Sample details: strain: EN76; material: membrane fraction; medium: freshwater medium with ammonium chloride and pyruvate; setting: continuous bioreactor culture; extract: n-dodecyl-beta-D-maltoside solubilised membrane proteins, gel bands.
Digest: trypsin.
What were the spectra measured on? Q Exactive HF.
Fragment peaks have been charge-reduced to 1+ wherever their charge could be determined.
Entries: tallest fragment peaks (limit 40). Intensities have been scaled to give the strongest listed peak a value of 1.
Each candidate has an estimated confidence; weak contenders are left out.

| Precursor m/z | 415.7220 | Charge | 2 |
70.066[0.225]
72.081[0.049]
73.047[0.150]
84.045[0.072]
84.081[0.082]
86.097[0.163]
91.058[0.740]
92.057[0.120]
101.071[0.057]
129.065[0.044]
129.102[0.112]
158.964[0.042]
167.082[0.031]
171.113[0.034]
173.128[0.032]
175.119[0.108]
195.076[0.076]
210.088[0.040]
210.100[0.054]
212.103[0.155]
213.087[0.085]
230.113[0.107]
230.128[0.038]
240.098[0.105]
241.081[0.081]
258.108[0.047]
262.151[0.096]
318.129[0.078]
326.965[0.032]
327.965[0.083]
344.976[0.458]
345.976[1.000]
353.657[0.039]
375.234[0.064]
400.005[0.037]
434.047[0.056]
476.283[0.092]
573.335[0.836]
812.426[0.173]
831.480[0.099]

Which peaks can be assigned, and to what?
70.066 immonium P, 84.045 immonium E-H2O, 86.097 immonium L/I, 101.071 a1+, 175.119 y1+, 230.113 a2+, 240.098 b2-H2O+, 241.081 b2-NH3+, 258.108 b2+, 262.151 y2+, 375.234 y3+, 476.283 y4+, 573.335 y5+

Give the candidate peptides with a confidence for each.
QEPTISR
Match probability: 99%